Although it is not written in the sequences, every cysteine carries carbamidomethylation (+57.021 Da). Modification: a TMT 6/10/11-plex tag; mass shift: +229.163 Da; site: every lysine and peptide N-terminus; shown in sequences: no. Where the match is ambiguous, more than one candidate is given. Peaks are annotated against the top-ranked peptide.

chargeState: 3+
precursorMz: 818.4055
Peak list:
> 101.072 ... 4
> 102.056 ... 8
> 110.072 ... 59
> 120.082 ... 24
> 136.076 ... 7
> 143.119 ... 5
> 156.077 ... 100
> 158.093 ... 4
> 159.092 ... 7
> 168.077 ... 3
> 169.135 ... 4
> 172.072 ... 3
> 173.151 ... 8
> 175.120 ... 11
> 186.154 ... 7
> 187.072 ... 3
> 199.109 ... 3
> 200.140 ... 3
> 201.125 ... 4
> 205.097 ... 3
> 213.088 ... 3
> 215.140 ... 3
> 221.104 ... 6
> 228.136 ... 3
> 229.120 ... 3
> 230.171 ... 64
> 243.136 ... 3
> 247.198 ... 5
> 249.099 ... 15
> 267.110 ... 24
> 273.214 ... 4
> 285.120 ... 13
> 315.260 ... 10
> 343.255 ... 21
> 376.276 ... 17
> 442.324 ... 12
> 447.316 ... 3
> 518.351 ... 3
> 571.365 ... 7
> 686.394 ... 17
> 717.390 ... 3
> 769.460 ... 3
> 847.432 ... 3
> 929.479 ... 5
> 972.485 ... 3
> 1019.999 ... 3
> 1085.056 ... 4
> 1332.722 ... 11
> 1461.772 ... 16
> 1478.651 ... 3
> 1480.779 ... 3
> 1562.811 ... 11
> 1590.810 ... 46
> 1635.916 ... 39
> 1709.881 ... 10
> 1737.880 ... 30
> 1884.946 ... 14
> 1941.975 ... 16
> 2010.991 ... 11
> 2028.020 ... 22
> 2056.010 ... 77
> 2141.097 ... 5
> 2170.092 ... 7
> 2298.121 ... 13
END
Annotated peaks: y1 (156.08); y2 (285.12); b1 (343.26); b2 (442.32); b3 (571.37); b4 (686.39); b7 (1332.72); b8 (1461.77); b9 (1590.81); b10 (1737.88); b11 (1884.95); b12 (1941.98); b13 (2056.01); b14++ (1085.06); b15 (2298.12); y2-H2O (267.11); b13-NH3++ (1020.00); a1 (315.26); a9 (1562.81); a10 (1709.88); a13 (2028.02); internal GN (172.07); internal NI-CO (200.14); internal VE-CO (201.13); internal FG (205.10); internal IE-CO (215.14); internal NI (228.14); internal VE (229.12); internal IE (243.14); imm E (102.06); imm H (110.07); imm F (120.08); tag ion (230.17)
Sequence: IVEDCEKEEFFGNIEH
Reliability: very high, 99%
Mods: only the fixed ones | Molecular formula: C103[13C]8H167N23[15N]2O35S | Calculated monoisotopic mass: 2452.1986 Da | Precursor mass error: -1.6 ppm | Backbone bonds with an ion: 13 of 15 | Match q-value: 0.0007 | From protein: ABC-type transporter, ATPase component: PAAT family (H16_A0475, Q0KEE6) | Position in protein: 214-229 | Measured neutral mass: 2452.195 Da | Specificity: one end was not made by the enzyme | Stretches of unproven order: C5-K7

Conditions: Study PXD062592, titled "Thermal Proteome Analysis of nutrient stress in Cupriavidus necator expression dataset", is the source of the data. This sample is of Cupriavidus necator H16 origin. Experimental condition: strain: H16; material: cells. Protein cleavage by trypsin. The data come from Q Exactive. Multiply charged fragments may be listed at their singly charged m/z, since the data were charge-deconvoluted.